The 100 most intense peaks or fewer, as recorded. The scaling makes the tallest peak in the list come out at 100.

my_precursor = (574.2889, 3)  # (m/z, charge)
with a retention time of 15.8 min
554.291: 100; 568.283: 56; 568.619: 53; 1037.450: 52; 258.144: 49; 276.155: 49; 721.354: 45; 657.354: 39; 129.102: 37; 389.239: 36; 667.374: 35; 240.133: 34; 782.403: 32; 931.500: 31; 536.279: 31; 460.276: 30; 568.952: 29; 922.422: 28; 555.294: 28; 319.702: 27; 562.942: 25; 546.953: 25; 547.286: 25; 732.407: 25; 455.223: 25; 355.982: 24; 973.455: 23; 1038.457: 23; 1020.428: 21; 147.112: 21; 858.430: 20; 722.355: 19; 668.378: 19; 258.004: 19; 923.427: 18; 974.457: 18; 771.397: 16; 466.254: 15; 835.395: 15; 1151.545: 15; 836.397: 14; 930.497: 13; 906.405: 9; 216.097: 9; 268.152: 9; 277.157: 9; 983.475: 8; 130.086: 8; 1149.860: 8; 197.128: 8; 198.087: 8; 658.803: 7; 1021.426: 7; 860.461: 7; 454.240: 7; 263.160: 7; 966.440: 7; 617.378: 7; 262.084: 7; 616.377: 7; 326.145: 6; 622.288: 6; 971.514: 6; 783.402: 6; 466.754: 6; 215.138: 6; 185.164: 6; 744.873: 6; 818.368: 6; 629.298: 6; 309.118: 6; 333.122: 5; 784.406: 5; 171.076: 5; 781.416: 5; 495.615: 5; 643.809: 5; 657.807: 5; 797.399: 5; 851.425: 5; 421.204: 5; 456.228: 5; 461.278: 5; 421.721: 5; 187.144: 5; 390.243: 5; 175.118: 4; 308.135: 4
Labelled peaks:
y1+ +K	147.112
y2+ +E	276.155
y3+ +I	389.239
y4+ +A	460.276
y6+ +M(ox)N	721.354
y7+ +N	835.395
y8+ +S	922.422
y9+ +D	1037.450
b2+ +QS	216.097
y1-H2O+	129.102
y1-NH3+	130.086
y2-H2O+	258.144
y6-CH4SO+	657.354
y7-CH4SO+	771.397
y7-NH3+	818.368
y8-CH4SO+	858.430
y9-CH4SO+	973.455
y9-NH3+	1020.428
y13-NH3++	744.873
b2-H2O+	198.087
b3-H2O+	326.145
b4-H2O+	454.240
b4-NH3+	455.223
b5-NH3+	554.291
b6-NH3+	667.374
b7-H2O+	781.416
b7-NH3+	782.403
b9-NH3+	983.475
b11-H2O++	622.288
b12-H2O++	657.807
precursor-H2O+++	568.283
internal-NM(ox)	262.084
internal-M(ox)NA	333.122
y2+ M+1	277.157
y3+ M+1	390.243
b4-NH3+ M+1	456.228
y4+ M+1	461.278
b5-NH3+ M+1	555.294
precursor-H2O+++ M+1	568.619
precursor-H2O+++ M+2	568.952
b6-NH3+ M+1	668.378
y6+ M+1	722.355
b7-NH3+ M+1	783.402
b7-NH3+ M+2	784.406
y7+ M+1	836.397
y8+ M+1	923.427
y9-CH4SO+ M+1	974.457
y9-NH3+ M+1	1021.426
y9+ M+1	1038.457
Top candidate: QSQKVIDSNM(ox)NAIEK
Certainty: very strong
Not ruled out: none in contention
Monoisotopic mass: 1719.8461 Da | Share of listed intensity explained: 70% | Bond coverage: 9 of 14 | Species: Spironucleus salmonicida

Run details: The sample analysed here came from Spironucleus salmonicida. Recorded for this sample: extract: native anti-HA co-immunoprecipitation eluate. Peptides were produced with trypsin as the protease. MS used: Orbitrap Fusion Lumos.